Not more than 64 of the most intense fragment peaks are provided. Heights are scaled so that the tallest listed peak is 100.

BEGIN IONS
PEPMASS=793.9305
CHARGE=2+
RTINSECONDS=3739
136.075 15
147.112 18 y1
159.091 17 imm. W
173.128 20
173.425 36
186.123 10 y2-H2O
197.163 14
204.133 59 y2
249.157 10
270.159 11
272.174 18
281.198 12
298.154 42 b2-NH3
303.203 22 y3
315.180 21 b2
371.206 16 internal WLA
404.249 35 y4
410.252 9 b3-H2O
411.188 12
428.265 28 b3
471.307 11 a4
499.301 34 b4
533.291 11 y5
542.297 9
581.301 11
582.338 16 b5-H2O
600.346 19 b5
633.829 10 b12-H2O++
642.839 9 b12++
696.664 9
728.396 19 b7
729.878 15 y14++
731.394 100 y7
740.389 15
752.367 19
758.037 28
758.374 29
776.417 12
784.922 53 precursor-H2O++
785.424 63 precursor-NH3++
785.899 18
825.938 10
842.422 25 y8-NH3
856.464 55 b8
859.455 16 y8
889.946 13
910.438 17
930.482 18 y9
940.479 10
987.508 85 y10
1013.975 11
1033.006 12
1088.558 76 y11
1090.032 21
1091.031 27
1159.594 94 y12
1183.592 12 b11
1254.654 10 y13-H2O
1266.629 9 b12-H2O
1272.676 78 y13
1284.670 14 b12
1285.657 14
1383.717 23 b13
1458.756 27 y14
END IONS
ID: KWLATGAQPTETVGK (leaning, 65%); alternatively KWIATGAQPTETVGK (doubtful, 35%)
Precursor neutral mass: 1585.846 Da

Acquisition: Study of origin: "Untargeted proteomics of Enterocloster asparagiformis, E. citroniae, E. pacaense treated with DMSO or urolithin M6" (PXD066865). The digestion used trypsin. Instrument used: Orbitrap Fusion.